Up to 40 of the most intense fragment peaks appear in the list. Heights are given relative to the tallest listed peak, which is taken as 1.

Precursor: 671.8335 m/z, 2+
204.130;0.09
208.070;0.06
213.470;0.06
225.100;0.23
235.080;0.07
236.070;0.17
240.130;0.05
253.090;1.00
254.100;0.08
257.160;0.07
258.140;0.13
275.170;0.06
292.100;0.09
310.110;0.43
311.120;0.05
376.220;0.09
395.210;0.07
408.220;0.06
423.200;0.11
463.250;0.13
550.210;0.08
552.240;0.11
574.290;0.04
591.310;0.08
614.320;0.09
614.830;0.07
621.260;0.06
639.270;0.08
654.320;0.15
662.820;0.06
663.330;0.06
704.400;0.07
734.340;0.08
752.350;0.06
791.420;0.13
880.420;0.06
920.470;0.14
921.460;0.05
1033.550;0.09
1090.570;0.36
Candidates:
1. DHGLESLQSTQK 99%
Mods: none
Molecular formula: C55H91N17O22
Share of listed intensity explained: 79%
Bond coverage: 10 of 11
From protein: Hermansky-Pudlak syndrome 5 protein homolog (Saa4, Q7TMC3)
Observed mass: 1341.652 Da
Order not fixed by the main ion series: Q11-K12
Fragment annotation:
275.170	y2
376.220	y3
463.250	y4
591.310	y5
704.400	y6
791.420	y7
920.470	y8
1033.550	y9
1090.570	y10
614.320	y11^2
253.090	b2
310.110	b3
423.200	b4
552.240	b5
639.270	b6
752.350	b7
880.420	b8
257.160	y2-H2O
258.140	y2-NH3
574.290	y5-NH3
235.080	b2-H2O
292.100	b3-H2O
621.260	b6-H2O
734.340	b7-H2O
225.100	a2
662.820	p-H2O^2
663.330	p-NH3^2

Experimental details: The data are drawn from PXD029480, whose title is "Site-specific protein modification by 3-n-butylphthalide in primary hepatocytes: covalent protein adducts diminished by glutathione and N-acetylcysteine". The sample comes from Rattus norvegicus. Proteins were subjected to digestion with trypsin. Acquisition was done on Q Exactive HF-X.